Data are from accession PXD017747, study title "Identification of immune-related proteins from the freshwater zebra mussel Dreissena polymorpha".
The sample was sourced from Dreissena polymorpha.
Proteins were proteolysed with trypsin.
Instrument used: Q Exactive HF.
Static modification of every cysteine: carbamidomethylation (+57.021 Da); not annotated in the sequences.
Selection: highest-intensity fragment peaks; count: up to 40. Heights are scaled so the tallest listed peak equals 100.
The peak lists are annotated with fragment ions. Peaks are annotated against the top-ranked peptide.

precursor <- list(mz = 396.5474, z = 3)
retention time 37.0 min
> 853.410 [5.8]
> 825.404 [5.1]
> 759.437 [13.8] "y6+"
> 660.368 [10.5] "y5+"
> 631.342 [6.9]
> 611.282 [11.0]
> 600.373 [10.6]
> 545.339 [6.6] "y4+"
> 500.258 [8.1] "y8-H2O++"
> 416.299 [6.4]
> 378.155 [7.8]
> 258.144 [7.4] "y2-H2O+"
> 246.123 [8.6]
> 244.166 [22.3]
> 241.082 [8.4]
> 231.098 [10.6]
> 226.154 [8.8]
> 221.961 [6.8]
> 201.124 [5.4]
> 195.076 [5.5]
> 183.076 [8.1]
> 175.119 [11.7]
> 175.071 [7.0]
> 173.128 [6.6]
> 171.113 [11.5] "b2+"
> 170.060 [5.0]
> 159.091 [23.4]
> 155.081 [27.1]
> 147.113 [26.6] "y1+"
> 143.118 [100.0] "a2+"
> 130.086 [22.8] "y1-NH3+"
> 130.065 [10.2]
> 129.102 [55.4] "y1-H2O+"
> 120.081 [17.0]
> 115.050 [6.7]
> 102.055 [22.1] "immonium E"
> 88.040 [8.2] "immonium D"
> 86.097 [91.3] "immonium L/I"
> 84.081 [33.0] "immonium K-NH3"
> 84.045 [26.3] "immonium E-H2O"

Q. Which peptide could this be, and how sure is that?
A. GLEEVDRIEK, 99%

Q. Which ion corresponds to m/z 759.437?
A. mz=759.437; ion=y6+; description=the last 6 residues (VDRIEK), charge 1+

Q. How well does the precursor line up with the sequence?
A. Computed m/z 396.5471, giving +0.8 ppm error.